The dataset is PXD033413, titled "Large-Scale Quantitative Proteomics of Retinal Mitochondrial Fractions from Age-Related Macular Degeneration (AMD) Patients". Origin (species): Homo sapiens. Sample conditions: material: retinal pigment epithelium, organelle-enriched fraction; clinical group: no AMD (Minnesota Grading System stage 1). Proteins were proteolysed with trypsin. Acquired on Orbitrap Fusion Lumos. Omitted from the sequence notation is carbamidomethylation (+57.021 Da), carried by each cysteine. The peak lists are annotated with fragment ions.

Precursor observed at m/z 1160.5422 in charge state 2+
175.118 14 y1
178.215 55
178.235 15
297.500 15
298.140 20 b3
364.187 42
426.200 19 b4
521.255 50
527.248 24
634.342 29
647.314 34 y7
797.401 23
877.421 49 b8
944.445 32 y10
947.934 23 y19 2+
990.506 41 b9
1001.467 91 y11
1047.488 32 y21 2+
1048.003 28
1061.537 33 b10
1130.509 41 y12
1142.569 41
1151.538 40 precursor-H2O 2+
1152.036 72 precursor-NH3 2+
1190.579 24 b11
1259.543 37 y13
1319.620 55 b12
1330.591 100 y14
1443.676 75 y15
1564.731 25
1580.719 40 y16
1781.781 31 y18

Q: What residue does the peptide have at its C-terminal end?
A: R (arginine).

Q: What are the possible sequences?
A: PEAQLSNHLAEEGPAEGSGEAAR (confident, 99%)

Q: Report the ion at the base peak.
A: The ion y14 gives the peak at m/z 1330.591; it corresponds to the last 14 residues (AEEGPAEGSGEAAR), charge 1+.